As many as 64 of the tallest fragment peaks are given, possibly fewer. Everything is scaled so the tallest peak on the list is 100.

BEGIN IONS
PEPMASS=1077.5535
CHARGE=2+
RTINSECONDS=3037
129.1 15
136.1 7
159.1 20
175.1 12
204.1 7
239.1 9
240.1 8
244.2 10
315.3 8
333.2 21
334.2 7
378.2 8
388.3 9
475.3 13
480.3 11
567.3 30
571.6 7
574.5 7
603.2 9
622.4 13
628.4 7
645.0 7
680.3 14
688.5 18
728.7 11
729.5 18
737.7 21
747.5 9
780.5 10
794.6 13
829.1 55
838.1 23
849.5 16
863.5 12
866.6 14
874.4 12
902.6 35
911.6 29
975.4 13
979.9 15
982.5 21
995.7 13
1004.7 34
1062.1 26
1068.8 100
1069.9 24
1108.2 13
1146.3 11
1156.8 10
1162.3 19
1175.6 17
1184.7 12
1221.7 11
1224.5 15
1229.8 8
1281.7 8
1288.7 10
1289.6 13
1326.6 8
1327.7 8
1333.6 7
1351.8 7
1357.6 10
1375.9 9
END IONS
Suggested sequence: HTLGGHRDATEISVLSFWK - 0.99
Chemical formula: C97H148N28O28 | Share of listed intensity explained: 49% | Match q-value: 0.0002 | Protein match: Rho GTPase-activating protein 21 (Arhgap21, Q6DFV3) | Stretches of unproven order: H1-T2, L3-H6, R7-D8, A9-E11
Ions assigned:
333.2 → y2+ +WK
480.3 → y3+ +F
567.3 → y4+ +S
680.3 → y5+ +L
866.6 → y7+ +SV
239.1 → b2+ +HT
603.2 → b6+
874.4 → b8+ +RD
1175.6 → b11+ +ATE
1288.7 → b12+ +I
645.0 → b12++
688.5 → b13++ +S
794.6 → b15++ +VL
838.1 → b16++ +S
911.6 → b17++ +F
1004.7 → b18++ +W
129.1 → y1-H2O+
315.3 → y2-H2O+
849.5 → y7-NH3+
829.1 → b16-H2O++
1068.8 → parent-H2O++
159.1 → imm W

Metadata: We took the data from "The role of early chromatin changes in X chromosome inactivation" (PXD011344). The specimen is from Mus musculus. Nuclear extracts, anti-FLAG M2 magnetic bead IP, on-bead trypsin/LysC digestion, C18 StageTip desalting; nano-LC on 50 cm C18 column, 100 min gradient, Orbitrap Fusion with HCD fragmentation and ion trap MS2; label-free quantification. Conditions of this sample: strain: TX1072 female embryonic stem cell line or derived clone; material: embryonic stem cell nuclear extract; extract: anti-FLAG immunoprecipitation, on-bead digest. Proteins were digested with trypsin. Spectra were recorded on Orbitrap Fusion using HCD fragmentation. Expect fragment mass errors of up to 0.5 m/z.